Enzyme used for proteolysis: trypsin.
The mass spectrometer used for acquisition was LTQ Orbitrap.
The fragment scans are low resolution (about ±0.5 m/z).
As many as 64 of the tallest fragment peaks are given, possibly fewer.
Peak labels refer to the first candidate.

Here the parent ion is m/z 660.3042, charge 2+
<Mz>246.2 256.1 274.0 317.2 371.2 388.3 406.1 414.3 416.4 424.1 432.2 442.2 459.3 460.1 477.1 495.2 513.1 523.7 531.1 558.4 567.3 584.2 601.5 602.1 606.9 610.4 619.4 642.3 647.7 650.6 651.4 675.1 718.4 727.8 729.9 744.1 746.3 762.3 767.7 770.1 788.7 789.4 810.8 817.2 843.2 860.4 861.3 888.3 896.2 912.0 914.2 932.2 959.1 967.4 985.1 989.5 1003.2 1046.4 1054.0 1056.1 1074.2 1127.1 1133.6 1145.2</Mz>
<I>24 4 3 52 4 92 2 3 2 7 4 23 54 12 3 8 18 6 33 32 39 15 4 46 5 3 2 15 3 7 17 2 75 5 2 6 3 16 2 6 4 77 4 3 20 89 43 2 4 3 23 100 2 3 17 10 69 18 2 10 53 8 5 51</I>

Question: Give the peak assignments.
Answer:
- 246.2: y2
- 256.1: b3-H2O
- 274.0: b3
- 317.2: y3
- 371.2: y4-NH3
- 388.3: y4
- 432.2: a5
- 442.2: b5-H2O or y5-NH3
- 459.3: y5
- 495.2: y10++
- 513.1: b6-H2O
- 531.1: b6
- 558.4: y6
- 567.3: y12++
- 584.2: b7-H2O
- 602.1: b7
- 651.4: p-H2O++
- 718.4: y7
- 744.1: b8-H2O
- 762.3: b8
- 789.4: y8
- 843.2: b9-H2O or y9-NH3
- 860.4: y9
- 914.2: b10-H2O
- 932.2: b10
- 989.5: y10
- 1003.2: b11
- 1046.4: y11
- 1074.2: b12
- 1133.6: y12
- 1145.2: b13

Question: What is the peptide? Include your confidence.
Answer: {"DASGEAAC[Carbamidomethyl]VAAAAR": "99%"}

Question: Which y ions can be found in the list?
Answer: y2, y3, y4, y5, y6, y7, y8, y9, y10, y11 and y12.